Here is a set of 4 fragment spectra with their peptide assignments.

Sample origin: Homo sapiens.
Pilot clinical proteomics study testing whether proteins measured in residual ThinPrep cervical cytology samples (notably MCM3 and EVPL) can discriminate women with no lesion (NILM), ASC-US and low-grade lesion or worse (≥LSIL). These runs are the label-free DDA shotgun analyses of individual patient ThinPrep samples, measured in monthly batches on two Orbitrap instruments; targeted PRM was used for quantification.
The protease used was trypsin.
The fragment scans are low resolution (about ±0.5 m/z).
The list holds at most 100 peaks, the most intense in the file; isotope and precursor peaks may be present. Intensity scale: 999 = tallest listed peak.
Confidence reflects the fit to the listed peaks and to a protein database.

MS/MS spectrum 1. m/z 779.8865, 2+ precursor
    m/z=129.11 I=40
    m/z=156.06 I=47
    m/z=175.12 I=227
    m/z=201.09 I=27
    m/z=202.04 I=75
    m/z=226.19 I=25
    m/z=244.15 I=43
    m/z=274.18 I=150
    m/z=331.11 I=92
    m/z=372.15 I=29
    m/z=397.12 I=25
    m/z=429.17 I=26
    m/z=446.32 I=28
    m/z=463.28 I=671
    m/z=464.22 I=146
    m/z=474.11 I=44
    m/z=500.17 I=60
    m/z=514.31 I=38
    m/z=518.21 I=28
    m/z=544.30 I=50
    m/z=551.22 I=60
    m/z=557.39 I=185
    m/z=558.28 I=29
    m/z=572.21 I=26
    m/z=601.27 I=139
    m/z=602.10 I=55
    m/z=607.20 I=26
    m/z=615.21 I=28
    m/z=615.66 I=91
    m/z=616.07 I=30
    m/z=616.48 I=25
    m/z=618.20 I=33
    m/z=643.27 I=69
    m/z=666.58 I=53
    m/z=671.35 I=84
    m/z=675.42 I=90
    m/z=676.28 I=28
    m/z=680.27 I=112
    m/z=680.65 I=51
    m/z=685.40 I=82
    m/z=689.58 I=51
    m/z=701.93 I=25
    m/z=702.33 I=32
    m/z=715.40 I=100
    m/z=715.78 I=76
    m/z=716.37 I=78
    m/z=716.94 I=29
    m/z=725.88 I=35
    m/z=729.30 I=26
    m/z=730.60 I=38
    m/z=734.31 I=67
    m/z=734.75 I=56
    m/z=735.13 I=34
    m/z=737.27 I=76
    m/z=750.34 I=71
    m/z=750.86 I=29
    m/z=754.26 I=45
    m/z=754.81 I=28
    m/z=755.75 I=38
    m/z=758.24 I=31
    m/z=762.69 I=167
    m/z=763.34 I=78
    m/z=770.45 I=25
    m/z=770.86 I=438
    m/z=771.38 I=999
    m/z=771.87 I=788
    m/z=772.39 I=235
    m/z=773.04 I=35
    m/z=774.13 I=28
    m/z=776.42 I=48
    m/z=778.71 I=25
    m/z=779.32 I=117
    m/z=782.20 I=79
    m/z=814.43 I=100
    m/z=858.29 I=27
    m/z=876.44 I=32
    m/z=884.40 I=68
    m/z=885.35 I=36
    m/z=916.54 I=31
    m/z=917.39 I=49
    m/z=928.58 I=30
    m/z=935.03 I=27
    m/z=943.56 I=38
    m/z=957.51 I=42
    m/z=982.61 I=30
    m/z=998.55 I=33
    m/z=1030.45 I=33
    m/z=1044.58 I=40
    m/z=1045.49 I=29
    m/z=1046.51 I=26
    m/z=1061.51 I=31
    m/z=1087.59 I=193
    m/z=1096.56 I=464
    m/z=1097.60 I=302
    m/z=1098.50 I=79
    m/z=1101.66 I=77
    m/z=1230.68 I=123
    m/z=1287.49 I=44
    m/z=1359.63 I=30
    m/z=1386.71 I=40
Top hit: EVEREQLPDKC[Carbamidomethyl]R
Probability correct: 0.99
Next best: none
Mods: carbamidomethylation on C11
Annotation: p-NH3(2+) 771.87, y3 463.28, b9 1096.56, p-H2O(2+) 770.86, b9 M+1 1097.60, y1 175.12, y3 M+1 464.22, y9(2+) 601.27, y11(2+) 715.40, y5 675.42, b5 643.27, b7 884.40, b6-NH3 754.26, b4 514.31, b7 M+1 885.35, y7 916.54, y5 M+1 676.28, y3-NH3 446.32, a2 201.09, y6-H2O 770.45

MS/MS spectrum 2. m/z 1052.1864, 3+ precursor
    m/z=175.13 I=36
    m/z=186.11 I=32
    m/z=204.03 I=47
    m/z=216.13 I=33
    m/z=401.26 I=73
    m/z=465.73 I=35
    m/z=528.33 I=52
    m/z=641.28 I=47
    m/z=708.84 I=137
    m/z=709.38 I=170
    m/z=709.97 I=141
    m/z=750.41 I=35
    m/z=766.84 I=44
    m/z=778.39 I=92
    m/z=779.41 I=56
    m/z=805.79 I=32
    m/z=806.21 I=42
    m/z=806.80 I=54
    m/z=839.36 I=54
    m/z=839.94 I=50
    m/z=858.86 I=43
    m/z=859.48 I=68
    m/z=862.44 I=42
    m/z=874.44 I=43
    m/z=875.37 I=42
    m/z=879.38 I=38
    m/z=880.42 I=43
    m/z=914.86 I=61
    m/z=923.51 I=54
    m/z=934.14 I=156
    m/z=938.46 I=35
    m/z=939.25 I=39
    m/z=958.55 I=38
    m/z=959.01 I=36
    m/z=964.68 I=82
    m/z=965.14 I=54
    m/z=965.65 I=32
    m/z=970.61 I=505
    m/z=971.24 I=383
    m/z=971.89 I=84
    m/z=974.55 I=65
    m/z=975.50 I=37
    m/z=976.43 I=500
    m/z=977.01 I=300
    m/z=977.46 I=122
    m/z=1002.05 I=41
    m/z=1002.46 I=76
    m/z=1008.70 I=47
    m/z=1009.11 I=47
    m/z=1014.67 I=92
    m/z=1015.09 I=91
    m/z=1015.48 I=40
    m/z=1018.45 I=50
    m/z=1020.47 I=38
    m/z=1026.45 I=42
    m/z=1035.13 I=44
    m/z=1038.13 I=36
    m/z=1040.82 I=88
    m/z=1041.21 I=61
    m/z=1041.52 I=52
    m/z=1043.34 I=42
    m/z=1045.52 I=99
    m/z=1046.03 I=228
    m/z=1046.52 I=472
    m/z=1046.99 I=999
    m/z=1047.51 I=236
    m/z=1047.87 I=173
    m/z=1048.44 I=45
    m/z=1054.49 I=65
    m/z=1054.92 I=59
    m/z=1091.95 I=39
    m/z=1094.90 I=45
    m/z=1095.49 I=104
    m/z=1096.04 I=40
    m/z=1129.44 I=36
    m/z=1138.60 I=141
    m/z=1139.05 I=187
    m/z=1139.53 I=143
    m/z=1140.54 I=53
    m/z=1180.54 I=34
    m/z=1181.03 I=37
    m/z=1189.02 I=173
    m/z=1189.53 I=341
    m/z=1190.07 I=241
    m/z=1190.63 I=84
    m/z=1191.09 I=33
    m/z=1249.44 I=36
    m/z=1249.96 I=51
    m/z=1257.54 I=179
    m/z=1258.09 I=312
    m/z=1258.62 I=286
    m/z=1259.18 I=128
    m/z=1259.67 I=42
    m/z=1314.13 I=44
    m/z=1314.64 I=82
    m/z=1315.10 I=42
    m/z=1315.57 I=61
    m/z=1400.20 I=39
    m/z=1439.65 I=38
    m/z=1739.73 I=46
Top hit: LDQGNLHTSVSSAQGQDAAQSEEKRGITAR
Probability correct: 0.99
Next best: none
Mods: none
Annotation: b28(3+) 970.61, y28(3+) 976.43, p-H2O(3+) 1046.52, y23(2+) 1189.53, y24(2+) 1258.09, y22(2+) 1139.05, y13(2+) 708.84, y21(2+) 1095.49, y20(2+) 1045.52, y29(3+) 1014.67, b7 778.39, y25(2+) 1314.64, y7(2+) 401.26, b7 M+1 779.41, y9-H2O 1041.52, b5 528.33, b6 641.28, y16(2+) 858.86, b8-NH3 862.44, y19(2+) 1002.05, y18(2+) 958.55, b8 879.38, y1 175.13

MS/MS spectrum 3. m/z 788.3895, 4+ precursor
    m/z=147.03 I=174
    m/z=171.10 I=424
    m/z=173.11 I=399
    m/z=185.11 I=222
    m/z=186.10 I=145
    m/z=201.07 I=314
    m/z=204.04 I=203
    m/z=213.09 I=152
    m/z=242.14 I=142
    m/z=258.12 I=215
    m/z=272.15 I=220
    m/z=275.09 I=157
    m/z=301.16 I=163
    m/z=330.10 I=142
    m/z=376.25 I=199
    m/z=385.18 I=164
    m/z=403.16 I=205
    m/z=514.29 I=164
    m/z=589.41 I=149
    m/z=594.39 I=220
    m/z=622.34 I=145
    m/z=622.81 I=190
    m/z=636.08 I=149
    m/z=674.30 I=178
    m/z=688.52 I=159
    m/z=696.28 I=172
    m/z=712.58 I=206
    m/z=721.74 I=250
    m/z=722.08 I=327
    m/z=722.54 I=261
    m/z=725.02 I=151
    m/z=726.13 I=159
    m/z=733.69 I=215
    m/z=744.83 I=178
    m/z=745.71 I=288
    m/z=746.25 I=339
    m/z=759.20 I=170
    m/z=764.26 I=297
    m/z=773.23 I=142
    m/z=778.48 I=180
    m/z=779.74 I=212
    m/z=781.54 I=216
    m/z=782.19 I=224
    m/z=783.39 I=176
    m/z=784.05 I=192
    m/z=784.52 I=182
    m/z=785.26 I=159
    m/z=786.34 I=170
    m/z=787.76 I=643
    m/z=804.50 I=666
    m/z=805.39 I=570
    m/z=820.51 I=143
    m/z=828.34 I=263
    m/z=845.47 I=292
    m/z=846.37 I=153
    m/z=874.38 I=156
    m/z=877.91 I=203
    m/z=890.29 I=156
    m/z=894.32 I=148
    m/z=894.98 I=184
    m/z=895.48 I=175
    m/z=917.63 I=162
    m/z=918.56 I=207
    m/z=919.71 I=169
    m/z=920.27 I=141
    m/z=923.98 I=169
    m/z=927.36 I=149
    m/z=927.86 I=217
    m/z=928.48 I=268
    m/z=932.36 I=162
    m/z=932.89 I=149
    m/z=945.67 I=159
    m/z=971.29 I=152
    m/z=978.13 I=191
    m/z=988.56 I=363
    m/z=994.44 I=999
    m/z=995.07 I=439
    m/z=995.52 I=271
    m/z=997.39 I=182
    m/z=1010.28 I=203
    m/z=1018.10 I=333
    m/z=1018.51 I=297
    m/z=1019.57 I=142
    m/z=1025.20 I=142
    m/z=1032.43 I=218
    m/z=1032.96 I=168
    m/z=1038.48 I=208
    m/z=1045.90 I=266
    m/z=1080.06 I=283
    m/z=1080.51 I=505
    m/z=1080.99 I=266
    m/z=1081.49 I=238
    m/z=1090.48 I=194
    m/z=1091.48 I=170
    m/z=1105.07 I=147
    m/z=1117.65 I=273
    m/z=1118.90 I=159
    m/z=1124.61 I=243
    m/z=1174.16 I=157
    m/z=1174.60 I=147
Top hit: VAAEDWKKGETFSC[Carbamidomethyl]MVGHEALPLAFTQK
Probability correct: 0.99
Next best: none
Mods: carbamidomethylation on C14
Annotation: y26(3+) 994.44, y7 804.50, b2 171.10, y9 988.56, y10 1117.65, b8 928.48, y5 594.39, y2-NH3 258.12, y3 376.25, y16(2+) 894.98, y1 147.03, y8 917.63, y2 275.09, b21(2+) 1174.16, b3 242.14

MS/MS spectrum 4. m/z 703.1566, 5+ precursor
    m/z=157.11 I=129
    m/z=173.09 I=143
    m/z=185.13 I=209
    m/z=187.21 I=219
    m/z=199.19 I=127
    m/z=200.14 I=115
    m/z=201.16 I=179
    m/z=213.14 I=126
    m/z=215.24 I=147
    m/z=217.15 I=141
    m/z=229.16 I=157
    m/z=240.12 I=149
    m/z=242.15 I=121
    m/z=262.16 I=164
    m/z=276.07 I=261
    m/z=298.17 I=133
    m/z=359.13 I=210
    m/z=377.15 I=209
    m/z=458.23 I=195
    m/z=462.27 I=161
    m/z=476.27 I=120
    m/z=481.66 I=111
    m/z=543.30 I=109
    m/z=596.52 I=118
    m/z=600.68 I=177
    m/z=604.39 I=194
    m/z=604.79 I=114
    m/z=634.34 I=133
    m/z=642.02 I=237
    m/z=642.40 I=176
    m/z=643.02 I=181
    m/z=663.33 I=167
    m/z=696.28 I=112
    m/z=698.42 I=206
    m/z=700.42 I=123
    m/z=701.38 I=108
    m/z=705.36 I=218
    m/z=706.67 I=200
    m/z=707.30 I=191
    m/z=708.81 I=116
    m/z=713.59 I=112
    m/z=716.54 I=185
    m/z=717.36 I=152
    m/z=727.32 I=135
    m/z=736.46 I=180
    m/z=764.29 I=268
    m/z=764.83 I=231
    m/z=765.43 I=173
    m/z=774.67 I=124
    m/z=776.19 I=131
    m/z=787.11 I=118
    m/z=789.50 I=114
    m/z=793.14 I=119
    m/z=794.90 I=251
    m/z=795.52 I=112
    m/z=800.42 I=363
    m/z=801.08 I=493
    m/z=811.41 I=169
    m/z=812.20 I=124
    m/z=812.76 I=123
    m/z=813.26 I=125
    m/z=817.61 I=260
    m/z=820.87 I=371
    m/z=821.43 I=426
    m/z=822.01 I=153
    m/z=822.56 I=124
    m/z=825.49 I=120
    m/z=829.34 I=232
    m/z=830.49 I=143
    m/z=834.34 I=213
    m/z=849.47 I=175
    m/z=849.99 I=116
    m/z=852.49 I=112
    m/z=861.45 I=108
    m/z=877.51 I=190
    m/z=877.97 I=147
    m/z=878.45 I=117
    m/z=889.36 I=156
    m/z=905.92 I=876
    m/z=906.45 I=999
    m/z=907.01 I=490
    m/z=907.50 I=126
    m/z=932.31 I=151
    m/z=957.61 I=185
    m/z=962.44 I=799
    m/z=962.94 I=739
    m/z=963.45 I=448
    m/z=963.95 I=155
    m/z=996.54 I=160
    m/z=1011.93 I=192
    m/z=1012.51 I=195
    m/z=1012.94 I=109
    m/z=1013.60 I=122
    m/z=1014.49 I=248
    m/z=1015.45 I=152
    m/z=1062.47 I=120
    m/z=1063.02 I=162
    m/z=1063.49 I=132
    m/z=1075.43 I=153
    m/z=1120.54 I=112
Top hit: EKVETELQGVC[Carbamidomethyl]DTVLGLLDSHLIKEAGDAESR
Probability correct: 0.99
Next best: none
Mods: carbamidomethylation on C11
Annotation: y17(2+) 906.45, y9 962.44, y18(2+) 962.94, y15(2+) 820.87, y22(3+) 800.42, b9 1014.49, b7 829.34, y7 705.36, y8 834.34, y16(2+) 877.51, b7-H2O 811.41, y2 262.16, y4 462.27, y10 1075.43, b9 M+1 1015.45, b2-H2O 240.12, b7 M+1 830.49, y6 634.34, y1-H2O 157.11, y20(2+) 1062.47